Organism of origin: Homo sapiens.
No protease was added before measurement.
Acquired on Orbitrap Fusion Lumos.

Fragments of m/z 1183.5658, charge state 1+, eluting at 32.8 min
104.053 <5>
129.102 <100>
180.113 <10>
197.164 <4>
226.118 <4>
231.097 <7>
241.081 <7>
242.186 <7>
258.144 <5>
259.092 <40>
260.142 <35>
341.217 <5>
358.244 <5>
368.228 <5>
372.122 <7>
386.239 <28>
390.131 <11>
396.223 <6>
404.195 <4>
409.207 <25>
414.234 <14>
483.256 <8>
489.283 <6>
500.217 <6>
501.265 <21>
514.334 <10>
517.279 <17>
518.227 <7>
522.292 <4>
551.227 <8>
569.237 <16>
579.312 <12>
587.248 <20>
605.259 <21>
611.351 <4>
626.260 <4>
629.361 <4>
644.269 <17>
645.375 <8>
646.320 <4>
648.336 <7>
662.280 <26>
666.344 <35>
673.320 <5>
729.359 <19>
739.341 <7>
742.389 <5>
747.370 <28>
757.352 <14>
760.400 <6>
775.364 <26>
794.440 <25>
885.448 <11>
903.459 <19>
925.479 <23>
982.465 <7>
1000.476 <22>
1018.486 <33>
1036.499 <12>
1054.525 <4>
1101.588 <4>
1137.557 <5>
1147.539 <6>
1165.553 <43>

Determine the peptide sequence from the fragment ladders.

Precursor m/z 1183.5658, charge 1+, neutral mass 1182.559 Da.

From a start of water plus a proton (19.018), the y ions read from the C-terminal end:
y? 409.207: +390.189 = a gap, not read here
y? 522.292: +113.085 = L/I
y? 579.312: +57.020 = G
y? 666.344: +87.032 = S
y? 794.440: +128.096 = K
y? 925.479: +131.039 = M
y? 1054.525: +129.046 = E
MH+ minus the last y ion: 129.04 = E

From the N-terminus, the b series, with one proton (1.007) as its origin:
b2 259.092: +258.085 = a mass that would fit E + E
b3 390.131: +131.039 = M
b4 518.227: +128.096 = K
b5 605.259: +87.032 = S
b6 662.280: +57.021 = G
b7 775.364: +113.084 = L/I
b8 903.459: +128.095 = K
b9 1018.486: +115.027 = D
Between the last b ion and the whole peptide (MH+ - H2O): 147.07 = F

The matching sequence is EEMKSGLKDF, which has a calculated mass of 1182.559 Da. Telling L from I takes more than these masses.

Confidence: secure, 99%
Peak labels:
409.207 y3
522.292 y4
579.312 y5
666.344 y6
794.440 y7
925.479 y8
1054.525 y9
259.092 b2
390.131 b3
518.227 b4
605.259 b5
662.280 b6
775.364 b7
903.459 b8
1018.486 b9
648.336 y6-H2O
587.248 b5-H2O
644.269 b6-H2O
757.352 b7-H2O
885.448 b8-H2O
1000.476 b9-H2O
231.097 a2
747.370 a7
1165.553 p-H2O
242.186 int. LK
258.144 int. SGL
260.142 int. MK
386.239 int. KSGL
404.195 int. MKSG
414.234 int. GLKD
104.053 immonium M